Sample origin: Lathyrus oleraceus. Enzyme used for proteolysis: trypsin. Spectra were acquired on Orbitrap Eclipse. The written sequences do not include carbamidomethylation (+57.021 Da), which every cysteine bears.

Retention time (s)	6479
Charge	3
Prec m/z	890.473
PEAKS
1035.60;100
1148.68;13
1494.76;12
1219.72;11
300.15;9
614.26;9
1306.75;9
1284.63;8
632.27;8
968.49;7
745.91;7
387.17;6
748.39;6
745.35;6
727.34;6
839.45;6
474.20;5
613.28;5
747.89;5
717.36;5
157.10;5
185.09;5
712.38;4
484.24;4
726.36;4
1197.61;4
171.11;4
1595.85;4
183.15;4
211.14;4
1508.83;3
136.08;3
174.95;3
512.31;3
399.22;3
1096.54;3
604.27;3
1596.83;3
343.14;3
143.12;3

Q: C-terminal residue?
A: It is lysine (K).

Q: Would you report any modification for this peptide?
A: Negative.

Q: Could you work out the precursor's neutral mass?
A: Multiplying (m/z − 1.00728) by 3 gives a neutral mass of 2668.397 Da.

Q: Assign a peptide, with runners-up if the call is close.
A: VAEVLATGLGYTPLSTQELLESYSK
Posterior probability: 99%
Could also be: none

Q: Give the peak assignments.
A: {"136.08": "Imm-Y", "143.12": "a2", "171.11": "b2", "300.15": "b3", "399.22": "b4", "484.24": "y4", "512.31": "b5", "613.28": "y5", "726.36": "y6", "747.89": "y13^2+", "748.39": "y13^2+ 13C", "839.45": "y7", "968.49": "y8", "1096.54": "y9", "1197.61": "y10", "1284.63": "y11", "1494.76": "y13"}

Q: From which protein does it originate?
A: Inactive shikimate kinase like 2 (KIW84_024015, A0A9D5BBV2, Pisum sativum), residues 191 to 215.

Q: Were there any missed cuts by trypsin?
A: No.